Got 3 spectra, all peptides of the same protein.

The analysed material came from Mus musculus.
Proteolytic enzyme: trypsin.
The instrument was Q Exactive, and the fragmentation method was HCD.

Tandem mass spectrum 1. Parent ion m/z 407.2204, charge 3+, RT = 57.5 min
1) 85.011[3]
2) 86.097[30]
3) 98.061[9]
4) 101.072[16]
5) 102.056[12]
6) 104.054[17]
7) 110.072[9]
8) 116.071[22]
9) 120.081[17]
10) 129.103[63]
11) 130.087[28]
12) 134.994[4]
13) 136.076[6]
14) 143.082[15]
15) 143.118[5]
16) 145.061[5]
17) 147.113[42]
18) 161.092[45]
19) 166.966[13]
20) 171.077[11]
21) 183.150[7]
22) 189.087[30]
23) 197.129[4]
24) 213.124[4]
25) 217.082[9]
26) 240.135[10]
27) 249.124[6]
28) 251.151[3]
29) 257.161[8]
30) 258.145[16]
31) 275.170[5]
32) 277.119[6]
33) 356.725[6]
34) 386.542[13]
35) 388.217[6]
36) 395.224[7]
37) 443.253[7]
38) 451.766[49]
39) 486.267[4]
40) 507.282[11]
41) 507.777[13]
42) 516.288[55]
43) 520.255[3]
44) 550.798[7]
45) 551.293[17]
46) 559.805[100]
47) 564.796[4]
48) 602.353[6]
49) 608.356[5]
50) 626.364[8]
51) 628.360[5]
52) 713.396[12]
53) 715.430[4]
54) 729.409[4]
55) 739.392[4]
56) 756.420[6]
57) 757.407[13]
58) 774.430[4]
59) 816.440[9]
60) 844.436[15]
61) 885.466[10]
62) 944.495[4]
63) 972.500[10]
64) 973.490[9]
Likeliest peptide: TSELRLNMQK (99%)
Matched peaks:
- 147.113: y(1)
- 275.170: y(2)
- 520.255: y(4)
- 395.224: y(6)++
- 451.766: y(7)++
- 516.288: y(8)++
- 559.805: y(9)++
- 189.087: b(2)
- 129.103: y(1)-H2O
- 130.087: y(1)-NH3
- 257.161: y(2)-H2O
- 258.145: y(2)-NH3
- 443.253: y(7)-NH3++
- 507.282: y(8)-H2O++
- 507.777: y(8)-NH3++
- 550.798: y(9)-H2O++
- 551.293: y(9)-NH3++
- 171.077: b(2)-H2O
- 161.092: a(2)
- 217.082: internal-SE
- 486.267: internal-SELR
- 86.097: imm. L/I
- 101.072: imm. Q
- 102.056: imm. E
- 104.054: imm. M

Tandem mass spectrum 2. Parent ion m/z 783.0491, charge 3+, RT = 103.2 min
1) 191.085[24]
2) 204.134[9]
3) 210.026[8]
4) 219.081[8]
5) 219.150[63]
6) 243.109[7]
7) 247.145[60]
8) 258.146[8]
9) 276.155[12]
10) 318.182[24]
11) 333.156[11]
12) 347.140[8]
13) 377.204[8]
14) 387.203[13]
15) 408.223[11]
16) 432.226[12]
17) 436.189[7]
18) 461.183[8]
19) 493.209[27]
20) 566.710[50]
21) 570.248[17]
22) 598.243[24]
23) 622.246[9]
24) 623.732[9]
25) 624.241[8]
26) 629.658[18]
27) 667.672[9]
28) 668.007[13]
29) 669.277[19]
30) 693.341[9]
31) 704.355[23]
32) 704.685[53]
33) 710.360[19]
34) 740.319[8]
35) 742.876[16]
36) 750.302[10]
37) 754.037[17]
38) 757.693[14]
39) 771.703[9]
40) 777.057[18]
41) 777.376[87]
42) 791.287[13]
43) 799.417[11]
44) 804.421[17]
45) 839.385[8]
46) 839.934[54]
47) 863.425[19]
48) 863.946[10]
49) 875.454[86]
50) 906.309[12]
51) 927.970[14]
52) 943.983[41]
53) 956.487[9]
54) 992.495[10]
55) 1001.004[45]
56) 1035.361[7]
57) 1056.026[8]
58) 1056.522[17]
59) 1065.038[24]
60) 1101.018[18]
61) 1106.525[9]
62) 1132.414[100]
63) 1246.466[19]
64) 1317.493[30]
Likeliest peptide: SMQNHAAVFRVGSVLQEGC[Carbamidomethyl]EK (99%)
Matched peaks:
- 276.155: y(2)
- 436.189: y(3)
- 493.209: y(4)
- 622.246: y(5)
- 750.302: y(6)
- 1106.525: y(10)
- 804.421: y(14)++
- 839.934: y(15)++
- 875.454: y(16)++
- 943.983: y(17)++
- 1001.004: y(18)++
- 667.672: y(18)+++
- 1065.038: y(19)++
- 710.360: y(19)+++
- 754.037: y(20)+++
- 219.081: b(2)
- 347.140: b(3)
- 461.183: b(4)
- 598.243: b(5)
- 669.277: b(6)
- 740.319: b(7)
- 839.385: b(8)
- 693.341: b(13)++
- 742.876: b(14)++
- 799.417: b(15)++
- 927.970: b(17)++
- 956.487: b(18)++
- 1101.018: b(20)++
- 258.146: y(2)-H2O
- 992.495: y(18)-NH3++
- 1056.026: y(19)-H2O++
- 1056.522: y(19)-NH3++
- 191.085: a(2)
- 570.248: a(5)
- 777.057: parent-H2O+++
- 777.376: parent-NH3+++
- 219.150: internal-VF-CO
- 243.109: internal-QN
- 247.145: internal-VF
- 318.182: internal-AVF
- 668.007: y(18)+++ iso1

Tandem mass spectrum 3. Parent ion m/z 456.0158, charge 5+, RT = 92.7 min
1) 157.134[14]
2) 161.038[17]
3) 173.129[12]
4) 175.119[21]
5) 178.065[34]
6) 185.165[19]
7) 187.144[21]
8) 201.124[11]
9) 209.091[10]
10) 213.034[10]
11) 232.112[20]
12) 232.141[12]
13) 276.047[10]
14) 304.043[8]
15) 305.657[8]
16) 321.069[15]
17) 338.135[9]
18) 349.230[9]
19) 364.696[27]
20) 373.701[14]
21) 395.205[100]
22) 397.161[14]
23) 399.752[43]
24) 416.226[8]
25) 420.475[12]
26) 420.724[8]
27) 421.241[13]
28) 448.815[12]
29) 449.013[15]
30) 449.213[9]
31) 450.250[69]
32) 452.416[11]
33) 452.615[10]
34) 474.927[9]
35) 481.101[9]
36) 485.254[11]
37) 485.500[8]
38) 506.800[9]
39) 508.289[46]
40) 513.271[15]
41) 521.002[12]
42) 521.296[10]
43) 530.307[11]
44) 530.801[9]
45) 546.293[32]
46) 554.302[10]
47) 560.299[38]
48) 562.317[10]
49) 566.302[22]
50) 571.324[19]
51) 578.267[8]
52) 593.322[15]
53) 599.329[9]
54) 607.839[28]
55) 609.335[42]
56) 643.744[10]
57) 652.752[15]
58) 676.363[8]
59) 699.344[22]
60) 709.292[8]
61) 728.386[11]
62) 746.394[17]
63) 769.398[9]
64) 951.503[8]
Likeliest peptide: C[Carbamidomethyl]C[Carbamidomethyl]C[Carbamidomethyl]VADRTGHSLLHTLYGR (99%)
Matched peaks:
- 175.119: y(1)
- 232.141: y(2)
- 395.205: y(3)
- 508.289: y(4)
- 609.335: y(5)
- 746.394: y(6)
- 373.701: y(6)++
- 530.307: y(9)++
- 566.302: y(15)+++
- 599.329: y(16)+++
- 321.069: b(2)
- 481.101: b(3)
- 652.752: b(11)++
- 709.292: b(12)++
- 728.386: y(6)-H2O
- 364.696: y(6)-H2O++
- 421.241: y(7)-H2O++
- 521.296: y(9)-H2O++
- 643.744: b(11)-H2O++
- 452.416: parent-H2O^5
- 452.615: parent-NH3^5

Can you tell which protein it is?
Succinate dehydrogenase [ubiquinone] flavoprotein subunit, mitochondrial (Sdha, Q8K2B3).

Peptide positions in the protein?
CCCVADRTGHSLLHTLYGR (189-207), TSELRLNMQK (508-517), SMQNHAAVFRVGSVLQEGCEK (518-538).

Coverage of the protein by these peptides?
The peptides include 50 of the 664 residues of the protein (8%).